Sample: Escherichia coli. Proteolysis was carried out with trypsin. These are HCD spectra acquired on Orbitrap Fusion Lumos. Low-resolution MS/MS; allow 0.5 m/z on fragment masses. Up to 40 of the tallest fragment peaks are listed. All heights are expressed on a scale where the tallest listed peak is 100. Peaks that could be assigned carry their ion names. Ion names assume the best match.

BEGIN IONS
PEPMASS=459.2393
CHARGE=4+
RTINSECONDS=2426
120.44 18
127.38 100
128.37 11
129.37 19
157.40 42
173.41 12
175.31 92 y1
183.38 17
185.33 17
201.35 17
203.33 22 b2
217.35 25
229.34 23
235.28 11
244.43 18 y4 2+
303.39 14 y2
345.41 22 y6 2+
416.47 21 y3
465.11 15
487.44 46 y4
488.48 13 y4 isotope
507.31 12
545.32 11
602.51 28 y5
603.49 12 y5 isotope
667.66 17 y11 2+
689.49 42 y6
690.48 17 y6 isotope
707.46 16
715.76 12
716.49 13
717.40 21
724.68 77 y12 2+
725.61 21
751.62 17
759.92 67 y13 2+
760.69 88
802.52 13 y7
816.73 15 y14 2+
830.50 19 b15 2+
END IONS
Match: AMLANMRDELSDALKR 0.99
Calculated monoisotopic mass: 1832.9237 Da; Error: +2.4 ppm; Explained intensity: 51%; Bonds covered: 11 of 15; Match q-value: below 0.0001; Protein: Nus factor SuhB (suhB, P0ADG6)